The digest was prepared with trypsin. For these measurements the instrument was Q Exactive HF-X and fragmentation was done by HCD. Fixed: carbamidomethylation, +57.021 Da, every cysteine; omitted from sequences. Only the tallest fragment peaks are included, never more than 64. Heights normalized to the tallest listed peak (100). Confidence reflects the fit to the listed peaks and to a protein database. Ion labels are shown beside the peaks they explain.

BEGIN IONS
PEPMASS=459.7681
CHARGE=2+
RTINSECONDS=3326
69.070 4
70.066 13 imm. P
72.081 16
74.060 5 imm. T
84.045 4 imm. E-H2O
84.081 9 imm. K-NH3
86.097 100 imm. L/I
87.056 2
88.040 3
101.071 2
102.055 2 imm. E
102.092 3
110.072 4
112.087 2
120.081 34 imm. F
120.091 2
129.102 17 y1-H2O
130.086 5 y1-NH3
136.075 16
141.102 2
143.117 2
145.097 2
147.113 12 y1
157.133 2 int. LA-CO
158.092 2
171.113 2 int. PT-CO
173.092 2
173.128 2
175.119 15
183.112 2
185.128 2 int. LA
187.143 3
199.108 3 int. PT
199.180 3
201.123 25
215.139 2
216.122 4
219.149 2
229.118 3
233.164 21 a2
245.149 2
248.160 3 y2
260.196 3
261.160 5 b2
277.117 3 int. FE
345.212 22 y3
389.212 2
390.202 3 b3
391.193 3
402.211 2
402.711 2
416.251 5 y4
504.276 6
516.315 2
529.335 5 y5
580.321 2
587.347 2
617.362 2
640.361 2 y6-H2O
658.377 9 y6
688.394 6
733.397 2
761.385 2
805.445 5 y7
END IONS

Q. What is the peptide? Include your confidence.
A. IFELAPTK
Estimated probability: 99%